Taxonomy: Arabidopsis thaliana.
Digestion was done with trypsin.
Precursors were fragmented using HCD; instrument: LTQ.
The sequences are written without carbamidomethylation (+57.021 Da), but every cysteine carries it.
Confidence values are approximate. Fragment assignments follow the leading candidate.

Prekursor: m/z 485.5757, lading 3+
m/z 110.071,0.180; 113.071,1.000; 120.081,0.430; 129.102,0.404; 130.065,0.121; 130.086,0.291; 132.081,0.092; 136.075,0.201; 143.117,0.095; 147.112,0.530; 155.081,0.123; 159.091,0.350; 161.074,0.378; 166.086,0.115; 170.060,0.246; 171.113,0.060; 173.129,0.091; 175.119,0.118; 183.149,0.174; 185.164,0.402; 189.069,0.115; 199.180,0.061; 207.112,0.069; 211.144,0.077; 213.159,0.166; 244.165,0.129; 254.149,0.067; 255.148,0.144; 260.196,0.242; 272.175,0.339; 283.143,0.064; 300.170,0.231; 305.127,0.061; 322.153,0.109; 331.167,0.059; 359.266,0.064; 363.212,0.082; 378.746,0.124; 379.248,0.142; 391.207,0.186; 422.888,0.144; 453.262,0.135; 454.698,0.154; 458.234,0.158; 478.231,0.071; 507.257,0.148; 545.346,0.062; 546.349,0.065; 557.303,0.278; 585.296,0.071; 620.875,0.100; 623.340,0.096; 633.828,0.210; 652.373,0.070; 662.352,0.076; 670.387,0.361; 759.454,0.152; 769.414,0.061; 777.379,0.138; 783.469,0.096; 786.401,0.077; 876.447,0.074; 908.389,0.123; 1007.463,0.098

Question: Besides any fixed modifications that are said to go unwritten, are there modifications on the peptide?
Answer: Modifications to report: none.

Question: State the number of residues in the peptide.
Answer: 14 amino acid residues.

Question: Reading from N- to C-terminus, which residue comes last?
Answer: It is lysine (K).

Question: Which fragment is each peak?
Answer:
ion	m/z
y1 +K	147.112
y2 +L	260.196
y3 +V	359.266
y6 +GMD	662.352
y7 +D	777.379
y8 +V	876.447
y9(2+) +H	507.257
y11(2+) +GV	585.296
y12(2+) +P	633.828
y12(3+)	422.888
b2 +GM	189.069
y1-H2O	129.102
y1-NH3	130.086
a2	161.074
int(PGV)	254.149
int(PGVH)	391.207
immonium H	110.071

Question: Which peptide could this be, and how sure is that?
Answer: GMPGVHVDGMDVLK (0.99)